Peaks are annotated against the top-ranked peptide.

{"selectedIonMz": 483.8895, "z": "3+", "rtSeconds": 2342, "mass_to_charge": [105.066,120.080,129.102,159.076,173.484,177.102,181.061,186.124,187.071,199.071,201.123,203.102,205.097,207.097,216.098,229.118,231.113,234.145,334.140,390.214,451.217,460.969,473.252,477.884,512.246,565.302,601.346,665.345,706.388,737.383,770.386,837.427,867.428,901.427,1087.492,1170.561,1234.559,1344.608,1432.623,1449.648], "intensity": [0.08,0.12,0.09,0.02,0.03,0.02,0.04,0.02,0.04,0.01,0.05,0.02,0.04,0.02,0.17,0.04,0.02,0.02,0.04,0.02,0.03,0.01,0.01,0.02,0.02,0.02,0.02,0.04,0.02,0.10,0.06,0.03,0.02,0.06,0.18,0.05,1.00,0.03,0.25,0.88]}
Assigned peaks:
y_2 +KS	234.145
y_7	770.386
y_8 +M	901.427
y_8^2	451.217
y_10 +GE	1087.492
y_11 +F	1234.559
b_2 +SQ	216.098
b_12	1344.608
y_7-CH4SO	706.388
y_8-CH4SO	837.427
y_11-CH4SO	1170.561
b_2-NH3	199.071
p-H2O^3	477.884
p	1449.648
internal-GE-CO	159.076
internal-FG-CO	177.102
internal-GK	186.124
internal-GE	187.071
internal-FG	205.097
internal-FGE	334.140
internal-GGKF	390.214
Imm-F	120.080
Proposed peptide: SQFGEMGGKFM(+15.99)KS - probable, 90%; alternatively SQFGEM(+15.99)GGKFMKS - outside chance, 5%
These differ only in where the modification sits.
Calculated mass: 1448.6428 Da
Share of listed intensity explained: 77%
Backbone bonds with an ion: 6 of 12
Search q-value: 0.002
Protein match: Eukaryotic translation initiation factor 4 gamma 2 (EIF4G2, P78344)
Location: 420-432
Taxon: Homo sapiens

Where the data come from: The analysed material came from Homo sapiens. Recorded for this sample: run type: fraction series; strain: SK-N-MC expressing HLA-A*02:01; material: cells; health: Ewing sarcoma; treatment: untreated; extract: HLA class I peptides (bb7.2 immunoprecipitation); fraction: 9. Enzyme: none (no digestion step). Spectra were acquired on Orbitrap Fusion.